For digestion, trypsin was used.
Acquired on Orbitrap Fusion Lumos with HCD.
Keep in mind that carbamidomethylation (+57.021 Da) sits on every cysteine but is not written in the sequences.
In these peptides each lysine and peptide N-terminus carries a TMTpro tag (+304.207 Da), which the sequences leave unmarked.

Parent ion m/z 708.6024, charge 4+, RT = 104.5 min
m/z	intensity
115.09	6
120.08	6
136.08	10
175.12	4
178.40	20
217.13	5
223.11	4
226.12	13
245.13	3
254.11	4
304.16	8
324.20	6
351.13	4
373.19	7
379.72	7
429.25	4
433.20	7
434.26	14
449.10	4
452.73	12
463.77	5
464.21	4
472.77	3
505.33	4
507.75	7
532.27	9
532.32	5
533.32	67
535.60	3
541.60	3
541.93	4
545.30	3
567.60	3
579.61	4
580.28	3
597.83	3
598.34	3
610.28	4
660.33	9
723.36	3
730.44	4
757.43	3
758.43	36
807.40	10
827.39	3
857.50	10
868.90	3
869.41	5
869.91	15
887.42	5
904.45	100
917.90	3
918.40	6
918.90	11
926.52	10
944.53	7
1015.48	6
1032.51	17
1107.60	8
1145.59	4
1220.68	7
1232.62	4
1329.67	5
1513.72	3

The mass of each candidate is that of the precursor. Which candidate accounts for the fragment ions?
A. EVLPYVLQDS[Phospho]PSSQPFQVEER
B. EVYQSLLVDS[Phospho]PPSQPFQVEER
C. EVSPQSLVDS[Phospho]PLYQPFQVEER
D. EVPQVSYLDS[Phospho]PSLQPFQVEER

Choose D, EVPQVSYLDS[Phospho]PSLQPFQVEER. Matched b and y ions per candidate: 11 for A, 11 for B, 11 for C and 19 for D.

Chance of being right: 0.99
Interpreted peaks:
y1: 175.12
y2: 304.16
y3: 433.20
y4: 532.27
y5: 660.33
y6: 807.40
y7: 904.45
y7^2: 452.73
y8: 1032.51
y9: 1145.59
y10: 1232.62
y11: 1329.67
b1: 434.26
b2: 533.32
b4: 758.43
b5: 857.50
b6: 944.53
b7: 1107.60
b8: 1220.68
y7-NH3: 887.42
y8-NH3: 1015.48
y8-H2O^2: 507.75
y13-H3PO4: 1513.72
b6-H2O: 926.52
a2: 505.33
a4: 730.44
internal PF-CO: 217.13
internal PQ: 226.12
internal PF: 245.13
internal QPF: 373.19
imm(F): 120.08
imm(Y): 136.08